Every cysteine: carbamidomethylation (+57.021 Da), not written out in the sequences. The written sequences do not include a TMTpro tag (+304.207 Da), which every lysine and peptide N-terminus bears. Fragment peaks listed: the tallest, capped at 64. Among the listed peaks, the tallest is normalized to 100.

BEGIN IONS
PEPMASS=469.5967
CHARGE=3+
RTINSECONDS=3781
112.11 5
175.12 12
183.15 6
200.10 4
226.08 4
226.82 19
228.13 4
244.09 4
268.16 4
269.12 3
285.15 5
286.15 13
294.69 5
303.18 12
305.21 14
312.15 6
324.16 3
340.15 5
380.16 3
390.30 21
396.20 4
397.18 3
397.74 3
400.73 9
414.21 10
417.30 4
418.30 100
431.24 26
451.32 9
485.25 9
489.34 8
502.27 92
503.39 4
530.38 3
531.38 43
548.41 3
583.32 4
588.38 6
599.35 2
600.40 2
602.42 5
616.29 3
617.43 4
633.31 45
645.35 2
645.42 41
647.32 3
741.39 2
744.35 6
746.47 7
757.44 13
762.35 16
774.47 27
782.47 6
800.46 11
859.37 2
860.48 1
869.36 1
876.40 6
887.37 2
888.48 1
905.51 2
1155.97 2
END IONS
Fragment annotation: {"418.30": "b1", "502.27": "y4", "633.31": "y5", "531.38": "b2", "645.42": "b3", "774.47": "b4", "431.24": "y3", "390.30": "a1", "762.35": "y6", "305.21": "whole tag", "286.15": "y2-NH3", "757.44": "b4-NH3", "175.12": "y1", "303.18": "y2", "414.21": "y3-NH3", "485.25": "y4-NH3", "746.47": "a4", "876.40": "y7", "744.35": "y6-H2O", "228.13": "internal LN", "617.43": "a3", "244.09": "internal NE", "503.39": "a2", "200.10": "internal AQ", "226.08": "internal NE-H2O", "616.29": "y5-NH3", "859.37": "y7-NH3", "905.51": "b5", "888.48": "b5-NH3"}
Putative peptide: LLNEMAQQR - confident, 99%
Mods: only the fixed ones | Elemental formula: C53[13C]7H104N16[15N]2O18S | Bond coverage: 8 of 8 | Precursor neutral mass: 1405.768 Da | Residues the ladder does not order: none

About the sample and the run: The protease used was trypsin. What were the spectra measured on? Orbitrap Fusion Lumos.